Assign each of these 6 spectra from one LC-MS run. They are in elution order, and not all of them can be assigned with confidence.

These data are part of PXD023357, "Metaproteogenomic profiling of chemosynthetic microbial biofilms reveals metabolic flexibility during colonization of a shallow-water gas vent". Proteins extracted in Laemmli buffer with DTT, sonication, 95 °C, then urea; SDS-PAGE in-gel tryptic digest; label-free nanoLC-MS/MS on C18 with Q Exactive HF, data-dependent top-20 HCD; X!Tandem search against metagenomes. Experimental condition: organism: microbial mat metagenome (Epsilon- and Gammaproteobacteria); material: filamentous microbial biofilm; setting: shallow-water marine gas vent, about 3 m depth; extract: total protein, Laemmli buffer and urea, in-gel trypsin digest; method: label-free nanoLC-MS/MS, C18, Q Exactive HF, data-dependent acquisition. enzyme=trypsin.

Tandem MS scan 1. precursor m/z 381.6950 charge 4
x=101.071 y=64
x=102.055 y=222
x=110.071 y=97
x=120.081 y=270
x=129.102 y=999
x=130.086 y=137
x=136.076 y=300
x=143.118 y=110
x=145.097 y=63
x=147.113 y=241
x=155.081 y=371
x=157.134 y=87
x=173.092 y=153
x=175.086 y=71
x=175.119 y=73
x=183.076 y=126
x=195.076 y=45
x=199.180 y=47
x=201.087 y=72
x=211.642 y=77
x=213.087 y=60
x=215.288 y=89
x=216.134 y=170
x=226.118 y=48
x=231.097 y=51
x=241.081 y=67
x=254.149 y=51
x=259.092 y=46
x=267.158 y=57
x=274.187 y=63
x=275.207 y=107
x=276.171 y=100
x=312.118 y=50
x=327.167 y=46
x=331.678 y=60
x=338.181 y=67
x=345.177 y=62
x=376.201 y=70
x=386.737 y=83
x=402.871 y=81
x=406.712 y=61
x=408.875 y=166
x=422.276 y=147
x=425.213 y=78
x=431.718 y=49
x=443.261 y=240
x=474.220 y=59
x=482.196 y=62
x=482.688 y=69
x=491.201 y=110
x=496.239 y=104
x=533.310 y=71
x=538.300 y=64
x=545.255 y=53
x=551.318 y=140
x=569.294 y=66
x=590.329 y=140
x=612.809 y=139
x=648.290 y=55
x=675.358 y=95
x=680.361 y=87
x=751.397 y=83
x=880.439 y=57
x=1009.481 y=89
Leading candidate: E[+14.0157]GVSKEEAEEFKK (fairly confident)
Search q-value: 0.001
Marked peaks: {"102.055": "imm. E", "120.081": "imm. F", "129.102": "y1-H2O", "130.086": "y1-NH3", "147.113": "y1", "173.092": "a2", "183.076": "b2-H2O", "201.087": "b2", "211.642": "y3^2", "267.158": "y4-H2O^2", "275.207": "y2", "327.167": "int(SKE-H2O)", "331.678": "y5-H2O^2", "345.177": "int(SKE)", "376.201": "y6^2", "408.875": "y10^3", "422.276": "y3", "431.718": "y7-H2O^2", "474.220": "int(SKEE)", "496.239": "y8-H2O^2", "533.310": "y4-H2O", "551.318": "y4", "569.294": "y9^2", "612.809": "y10^2", "680.361": "y5", "751.397": "y6", "880.439": "y7", "1009.481": "y8"}

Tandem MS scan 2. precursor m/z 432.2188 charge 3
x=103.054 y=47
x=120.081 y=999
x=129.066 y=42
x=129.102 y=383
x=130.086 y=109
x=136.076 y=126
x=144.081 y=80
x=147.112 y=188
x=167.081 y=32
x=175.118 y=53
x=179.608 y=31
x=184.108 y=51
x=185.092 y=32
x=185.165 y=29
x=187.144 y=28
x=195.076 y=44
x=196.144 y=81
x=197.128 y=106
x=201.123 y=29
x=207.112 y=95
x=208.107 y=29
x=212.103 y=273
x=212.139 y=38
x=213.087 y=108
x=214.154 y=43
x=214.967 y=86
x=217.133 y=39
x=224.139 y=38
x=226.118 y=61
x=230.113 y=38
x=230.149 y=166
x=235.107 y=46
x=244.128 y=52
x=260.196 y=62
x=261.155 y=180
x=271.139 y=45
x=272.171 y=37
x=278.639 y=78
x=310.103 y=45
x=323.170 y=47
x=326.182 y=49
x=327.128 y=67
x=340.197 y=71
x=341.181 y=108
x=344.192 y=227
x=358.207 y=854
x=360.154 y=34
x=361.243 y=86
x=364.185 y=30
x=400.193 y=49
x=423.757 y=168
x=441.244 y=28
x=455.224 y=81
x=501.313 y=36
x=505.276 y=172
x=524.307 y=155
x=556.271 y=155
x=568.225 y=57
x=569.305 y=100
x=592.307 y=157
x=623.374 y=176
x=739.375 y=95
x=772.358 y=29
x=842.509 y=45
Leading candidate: SK[+14.0157]NPDFSFPNK (fairly confident)
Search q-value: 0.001
Marked peaks: {"120.081": "imm. F", "129.102": "y1-H2O", "130.086": "y1-NH3", "147.112": "y1", "179.608": "y3^2", "184.108": "int(NP-CO)", "185.092": "int(PD-CO)", "207.112": "int(FS-CO)", "212.103": "int(NP)", "212.139": "b2-H2O", "213.087": "int(PD)", "230.149": "b2", "235.107": "int(FS)", "244.128": "y2-NH3", "261.155": "y2", "278.639": "b5^2", "326.182": "b3-H2O", "327.128": "int(NPD)", "340.197": "y3-H2O", "341.181": "y3-NH3", "344.192": "b3", "358.207": "y3", "360.154": "int(PDF)", "441.244": "b4", "505.276": "y4", "556.271": "b5", "592.307": "y5", "739.375": "y6", "772.358": "b7-H2O"}

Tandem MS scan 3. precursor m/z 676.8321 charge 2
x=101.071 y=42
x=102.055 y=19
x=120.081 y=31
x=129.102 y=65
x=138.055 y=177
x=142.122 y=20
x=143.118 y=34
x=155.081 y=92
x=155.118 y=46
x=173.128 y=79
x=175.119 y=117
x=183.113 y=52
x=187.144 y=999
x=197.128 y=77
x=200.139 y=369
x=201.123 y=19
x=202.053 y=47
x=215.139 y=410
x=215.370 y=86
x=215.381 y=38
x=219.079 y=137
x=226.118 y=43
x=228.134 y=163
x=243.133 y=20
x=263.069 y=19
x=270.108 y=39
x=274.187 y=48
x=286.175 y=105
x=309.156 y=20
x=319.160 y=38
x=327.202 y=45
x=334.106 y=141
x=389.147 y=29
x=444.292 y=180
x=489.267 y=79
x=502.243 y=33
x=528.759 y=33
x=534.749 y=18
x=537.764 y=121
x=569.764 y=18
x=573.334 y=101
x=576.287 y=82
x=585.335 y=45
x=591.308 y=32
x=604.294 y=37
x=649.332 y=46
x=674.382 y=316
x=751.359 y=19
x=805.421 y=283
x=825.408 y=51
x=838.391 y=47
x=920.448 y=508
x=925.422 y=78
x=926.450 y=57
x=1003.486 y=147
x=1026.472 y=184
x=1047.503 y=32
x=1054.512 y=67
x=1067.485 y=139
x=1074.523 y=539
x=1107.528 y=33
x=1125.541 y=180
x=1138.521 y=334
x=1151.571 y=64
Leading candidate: TIAM[+15.9949]DMSE[+14.0157]GLVR (tentative)
Marked peaks: {"175.119": "y1", "187.144": "a2", "197.128": "b2-H2O", "215.139": "b2", "219.079": "int(AM[+15.9949])", "263.069": "int(M[+15.9949]D)", "274.187": "y2", "286.175": "b3", "334.106": "int(AM[+15.9949]D)", "444.292": "y4", "537.764": "y10-CH4SO^2", "569.764": "y10^2", "674.382": "y6", "805.421": "y7", "920.448": "y8", "1003.486": "y9-CH4SO", "1067.485": "y9", "1074.523": "y10-CH4SO", "1138.521": "y10"}

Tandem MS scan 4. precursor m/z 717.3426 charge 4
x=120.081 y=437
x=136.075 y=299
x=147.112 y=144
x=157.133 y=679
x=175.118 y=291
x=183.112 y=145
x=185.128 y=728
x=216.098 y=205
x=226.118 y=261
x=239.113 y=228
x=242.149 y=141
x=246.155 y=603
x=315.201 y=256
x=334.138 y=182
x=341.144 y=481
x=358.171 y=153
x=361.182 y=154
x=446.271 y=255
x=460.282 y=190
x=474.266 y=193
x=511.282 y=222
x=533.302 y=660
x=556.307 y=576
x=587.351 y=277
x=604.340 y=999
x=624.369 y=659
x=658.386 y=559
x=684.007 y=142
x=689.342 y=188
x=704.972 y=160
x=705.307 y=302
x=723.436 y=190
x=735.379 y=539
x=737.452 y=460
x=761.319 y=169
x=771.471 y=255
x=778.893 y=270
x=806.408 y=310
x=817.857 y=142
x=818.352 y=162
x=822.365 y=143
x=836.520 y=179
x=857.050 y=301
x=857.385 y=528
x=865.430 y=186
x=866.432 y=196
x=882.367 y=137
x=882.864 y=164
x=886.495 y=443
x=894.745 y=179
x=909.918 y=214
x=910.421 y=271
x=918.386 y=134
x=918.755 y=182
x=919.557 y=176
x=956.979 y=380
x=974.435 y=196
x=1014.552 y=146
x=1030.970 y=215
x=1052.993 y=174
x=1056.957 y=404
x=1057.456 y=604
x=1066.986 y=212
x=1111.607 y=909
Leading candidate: LAISQAAVPFIYGNYGDQNAMASGITR with a calcium ion in place of two protons (+37.947 Da) (unlocalised) (doubtful) or LAISQAAVPFIYGNYGDQNAMASGLTR and a calcium ion in place of two protons (+37.947 Da), position not fixed by the fragments (doubtful)
Marked peaks (top candidate): {"120.081": "imm. F", "136.075": "imm. Y", "157.133": "a2", "175.118": "y1", "185.128": "b2", "216.098": "int(ASG)", "242.149": "int(AAV)", "358.171": "int(SQAA)", "446.271": "y4", "533.302": "y5", "604.340": "y6", "735.379": "y7", "806.408": "y8", "1056.957": "y19^2", "1057.456": "y19^2+i"}

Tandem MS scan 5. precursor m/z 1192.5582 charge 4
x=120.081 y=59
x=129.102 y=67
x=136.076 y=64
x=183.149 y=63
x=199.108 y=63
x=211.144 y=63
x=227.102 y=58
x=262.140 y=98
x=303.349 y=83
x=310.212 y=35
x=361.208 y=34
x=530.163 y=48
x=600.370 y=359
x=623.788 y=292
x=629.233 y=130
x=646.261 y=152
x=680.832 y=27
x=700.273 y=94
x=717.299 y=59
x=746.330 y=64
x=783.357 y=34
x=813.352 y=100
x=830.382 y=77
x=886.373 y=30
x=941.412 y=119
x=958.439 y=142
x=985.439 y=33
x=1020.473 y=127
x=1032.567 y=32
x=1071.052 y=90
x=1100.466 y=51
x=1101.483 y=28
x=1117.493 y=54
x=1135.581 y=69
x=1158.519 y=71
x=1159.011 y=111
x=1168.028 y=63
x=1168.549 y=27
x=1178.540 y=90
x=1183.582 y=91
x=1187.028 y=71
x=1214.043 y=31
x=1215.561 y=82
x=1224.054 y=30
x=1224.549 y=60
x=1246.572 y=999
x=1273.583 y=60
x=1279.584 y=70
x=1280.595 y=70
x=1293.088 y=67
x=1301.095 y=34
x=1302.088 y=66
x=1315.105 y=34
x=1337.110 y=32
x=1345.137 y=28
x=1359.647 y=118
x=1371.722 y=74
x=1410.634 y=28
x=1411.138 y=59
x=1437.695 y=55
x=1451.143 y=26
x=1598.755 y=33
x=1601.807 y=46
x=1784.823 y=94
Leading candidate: FEHLQELYDALMPN[+0.9840]DGLIEEHSEKDFYMKLM[+15.9949]GLYQTTSLT (tentative)
Marked peaks: {"120.081": "imm. F", "136.076": "imm. Y", "623.788": "b10^2", "985.439": "b17-H2O^2", "1158.519": "b9-NH3", "1246.572": "b10", "1359.647": "b11", "1371.722": "y12"}

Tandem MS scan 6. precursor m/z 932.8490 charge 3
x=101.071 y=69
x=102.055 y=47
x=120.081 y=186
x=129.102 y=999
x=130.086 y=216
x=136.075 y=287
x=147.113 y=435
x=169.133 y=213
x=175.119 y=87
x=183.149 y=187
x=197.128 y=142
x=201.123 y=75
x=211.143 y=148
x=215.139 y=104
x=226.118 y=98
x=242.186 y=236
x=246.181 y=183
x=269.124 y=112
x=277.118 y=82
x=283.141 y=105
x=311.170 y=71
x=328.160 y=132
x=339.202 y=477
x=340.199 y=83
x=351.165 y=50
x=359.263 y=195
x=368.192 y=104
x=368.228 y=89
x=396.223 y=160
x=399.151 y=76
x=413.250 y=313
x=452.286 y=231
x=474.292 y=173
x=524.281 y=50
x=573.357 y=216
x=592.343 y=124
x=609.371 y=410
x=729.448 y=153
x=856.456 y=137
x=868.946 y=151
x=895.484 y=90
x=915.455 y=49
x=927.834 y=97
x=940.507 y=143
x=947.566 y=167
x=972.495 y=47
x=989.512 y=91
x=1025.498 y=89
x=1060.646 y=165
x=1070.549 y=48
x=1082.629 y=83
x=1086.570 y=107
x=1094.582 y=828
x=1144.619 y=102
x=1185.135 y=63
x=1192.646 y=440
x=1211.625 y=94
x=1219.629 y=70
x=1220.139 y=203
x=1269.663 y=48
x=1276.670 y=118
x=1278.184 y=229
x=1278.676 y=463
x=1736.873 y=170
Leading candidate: LKGNPVPIQLPIGAEENFQGVVDLVK with a sodium ion in place of a proton (+21.982 Da); the site is not settled (fairly confident)
Marked peaks: {"101.071": "imm. Q", "102.055": "imm. E", "120.081": "imm. F", "129.102": "y1-H2O", "130.086": "y1-NH3", "147.113": "y1", "169.133": "int(PV-CO)", "183.149": "int(PI-CO)", "197.128": "int(PV)", "211.143": "int(PI)", "242.186": "b2", "246.181": "y2", "269.124": "int(GNP)", "311.170": "int(NPV)", "339.202": "int(PIQ)", "359.263": "y3", "368.192": "int(GNPV)", "396.223": "b4-NH3", "413.250": "b4", "452.286": "int(PIQL)", "474.292": "y4", "573.357": "y5", "592.343": "b6-NH3", "609.371": "b6", "729.448": "y7", "868.946": "y16^2", "947.566": "b9", "989.512": "y18^2", "1060.646": "b10", "1094.582": "y20^2", "1192.646": "y22^2", "1219.629": "b23^2", "1278.184": "y24^2", "1278.676": "y24^2+i", "1736.873": "y16"}